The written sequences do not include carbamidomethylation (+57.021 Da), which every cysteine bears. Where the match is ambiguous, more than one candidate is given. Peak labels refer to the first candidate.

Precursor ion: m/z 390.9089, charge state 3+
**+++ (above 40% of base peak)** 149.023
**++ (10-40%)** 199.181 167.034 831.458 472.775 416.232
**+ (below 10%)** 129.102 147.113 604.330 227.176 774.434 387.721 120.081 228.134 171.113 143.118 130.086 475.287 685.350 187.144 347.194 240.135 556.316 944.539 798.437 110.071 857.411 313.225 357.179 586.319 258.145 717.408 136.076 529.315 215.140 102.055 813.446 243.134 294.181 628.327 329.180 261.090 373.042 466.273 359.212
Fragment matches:
* 102.06 = imm E
* 129.10 = y_1-H2O
* 130.09 = y_1-NH3
* 143.12 = int. LG-CO
* 147.11 = y_1
* 171.11 = int. LG
* 199.18 = a_2
* 215.14 = int. LE-CO
* 227.18 = b_2
* 228.13 = int. LGG
* 243.13 = int. LE
* 258.15 = y_2-H2O
* 329.18 = y_3-H2O
* 347.19 = y_3
* 357.18 = int. GGLE
* 359.21 = y_6²⁺
* 387.72 = y_7²⁺
* 416.23 = y_8²⁺
* 472.78 = y_9²⁺
* 475.29 = y_4
* 529.32 = y_10²⁺
* 586.32 = y_5-H2O
* 604.33 = y_5
* 717.41 = y_6
* 774.43 = y_7
* 813.45 = y_8-H2O
* 831.46 = y_8
* 944.54 = y_9
Assignment: LILGGLEKAEK
How sure: near certain
PTMs: none | Matched intensity: 53% | Backbone bonds with an ion: 9 of 10 | Source protein: Microsomal triglyceride transfer protein large subunit (MTTP, P55157) | Location: 456-466 | Precursor neutral mass: 1169.705 Da | Order taken from the database: A9-E10

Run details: Sample organism: Homo sapiens. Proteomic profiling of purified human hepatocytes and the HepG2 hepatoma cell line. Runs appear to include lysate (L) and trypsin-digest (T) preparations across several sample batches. The sample: method: Q Exactive, LC-MS/MS. Digestion of the proteins employed trypsin. MS2 fragmentation method: HCD.